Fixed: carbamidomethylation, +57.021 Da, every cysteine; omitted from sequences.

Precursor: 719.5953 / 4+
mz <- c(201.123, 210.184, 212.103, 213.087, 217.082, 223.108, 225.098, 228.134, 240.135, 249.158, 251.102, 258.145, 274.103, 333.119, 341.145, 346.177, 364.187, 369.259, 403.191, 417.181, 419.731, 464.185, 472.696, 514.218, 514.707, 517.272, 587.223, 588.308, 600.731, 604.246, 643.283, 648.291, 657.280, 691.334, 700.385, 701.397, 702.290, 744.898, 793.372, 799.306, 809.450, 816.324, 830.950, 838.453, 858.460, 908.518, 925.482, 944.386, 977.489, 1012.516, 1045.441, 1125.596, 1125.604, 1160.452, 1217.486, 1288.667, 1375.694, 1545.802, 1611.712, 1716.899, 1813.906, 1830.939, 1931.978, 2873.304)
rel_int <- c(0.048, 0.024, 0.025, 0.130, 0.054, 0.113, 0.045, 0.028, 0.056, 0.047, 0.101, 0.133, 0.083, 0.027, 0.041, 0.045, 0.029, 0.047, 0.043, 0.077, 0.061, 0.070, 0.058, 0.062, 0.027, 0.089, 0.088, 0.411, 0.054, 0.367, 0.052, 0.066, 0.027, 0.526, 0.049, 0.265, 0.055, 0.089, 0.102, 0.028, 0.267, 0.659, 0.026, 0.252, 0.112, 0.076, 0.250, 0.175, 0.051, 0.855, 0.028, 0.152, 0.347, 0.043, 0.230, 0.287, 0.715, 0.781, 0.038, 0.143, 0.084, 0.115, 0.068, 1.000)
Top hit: NW(diox)RDPDQTDGLGLSYLSSHIANVER
How sure: 85%
Alternative assignments: another sequence or form, probability 15%
Modifications: dioxidation on W2 | Molecular formula: C122H187N37O44 | Mass error: -0.4 ppm | Intensity explained: 73% | Bond coverage: 18 of 24 | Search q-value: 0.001 | Source protein: Gelsolin (GSN, P06396) | Residues: 395-419 | Observed mass: 2874.352 Da | Order not fixed by the main ion series: N1-W2, R3-D4, P5-D6, N22-R25
Peak annotations:
517.272 → y4
588.308 → y5 +A
701.397 → y6 +I
838.453 → y7 +H
419.731 → y7^2
925.482 → y8 +S
1012.516 → y9 +S
1125.604 → y10 +L
1288.667 → y11 +Y
1375.694 → y12 +S
744.898 → y13^2 +L
1545.802 → y14 +G
858.460 → y16^2 +GL
1830.939 → y17 +D
1931.978 → y18 +T
333.119 → b2 +NW(diox)
604.246 → b4 +RD
816.324 → b6 +PD
944.386 → b7 +Q
472.696 → b7^2
1045.441 → b8 +T
1160.452 → b9 +D
1217.486 → b10 +G
1813.906 → y17-NH3
587.223 → b4-NH3
799.306 → b6-NH3
464.185 → b7-NH3^2
514.218 → b8-H2O^2
514.707 → b8-NH3^2
600.731 → b10-NH3^2
657.280 → b11-NH3^2
201.123 → int(LS)
213.087 → int(DP)
217.082 → int(TD)
223.108 → int(SY-CO)
225.098 → int(SH)
228.134 → int(GLG)
240.135 → int(GLS-H2O)
251.102 → int(SY)
258.145 → int(GLS)
274.103 → int(TDG)
341.145 → int(PDQ)
346.177 → int(LSY-H2O)
364.187 → int(LSY)

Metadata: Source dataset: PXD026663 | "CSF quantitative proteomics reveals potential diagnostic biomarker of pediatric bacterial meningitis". Source organism: Homo sapiens. Sample details: material: cerebrospinal fluid. Digestion protease: trypsin. The instrument was Q Exactive. Fragment peaks have been charge-reduced to 1+ wherever their charge could be determined.